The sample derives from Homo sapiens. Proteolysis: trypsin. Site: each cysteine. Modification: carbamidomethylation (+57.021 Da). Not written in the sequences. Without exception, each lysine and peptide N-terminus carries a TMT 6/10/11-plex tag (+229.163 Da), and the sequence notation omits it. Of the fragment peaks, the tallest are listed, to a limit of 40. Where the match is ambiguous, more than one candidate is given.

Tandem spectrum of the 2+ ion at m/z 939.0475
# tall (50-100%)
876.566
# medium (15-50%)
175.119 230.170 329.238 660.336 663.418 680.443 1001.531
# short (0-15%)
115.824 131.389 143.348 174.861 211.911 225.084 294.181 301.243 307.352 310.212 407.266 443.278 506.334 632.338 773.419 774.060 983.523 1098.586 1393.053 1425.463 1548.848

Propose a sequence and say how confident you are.
VNGCLLDPVPPVLVR (prob. 0.99)

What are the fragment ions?
- y1, 175.12
- y6, 680.44
- y8, 876.57
- y14, 1548.85
- b1, 329.24
- b2, 443.28
- b4, 660.34
- b5, 773.42
- b7, 1001.53
- b8, 1098.59
- y6-NH3, 663.42
- b7-H2O, 983.52
- a1, 301.24
- a4, 632.34
- internal PVP, 294.18
- internal PVL, 310.21
- internal PPVL, 407.27
- internal PPVLV, 506.33
- cleaved tag, 230.17

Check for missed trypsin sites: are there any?
No missed cleavages.

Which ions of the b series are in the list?
b1, b2, b4, b5, b7 and b8.

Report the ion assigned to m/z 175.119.
The peak at m/z 175.119 comes from y1, that is, the last residue (R), charge 1+.

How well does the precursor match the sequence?
Taking 939.0476 as the calculated m/z, the error equals -0.2 ppm.